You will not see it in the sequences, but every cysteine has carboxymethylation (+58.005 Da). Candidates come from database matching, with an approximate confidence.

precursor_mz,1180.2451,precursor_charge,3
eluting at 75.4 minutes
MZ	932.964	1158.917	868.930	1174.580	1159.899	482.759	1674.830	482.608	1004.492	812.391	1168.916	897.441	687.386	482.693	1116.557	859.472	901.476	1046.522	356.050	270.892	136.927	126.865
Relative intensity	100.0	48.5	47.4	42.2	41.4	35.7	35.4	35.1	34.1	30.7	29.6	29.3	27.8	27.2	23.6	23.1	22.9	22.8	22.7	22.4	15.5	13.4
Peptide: NVLSDSRPAM[+15.9949]APGSSHLGAPASTTTAADATPSGSLAR (tentative, 60%)
Precursor neutral mass: 3537.713 Da
Labelled peaks:
687.386 y7
859.472 y9
1116.557 y12
1674.830 y18
812.391 b16 2+
868.930 b17 2+
897.441 b18 2+
932.964 b19 2+
1158.917 precursor-CH4SO 3+
1174.580 precursor-NH3 3+

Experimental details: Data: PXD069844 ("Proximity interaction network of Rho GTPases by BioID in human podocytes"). Taxon: Homo sapiens. The sample: material: immortalized podocytes, streptavidin pulldown; treatment: BioID bait Cdc42; genotype: wild type. Cleavage enzyme: trypsin. The measurements were made on Orbitrap Fusion.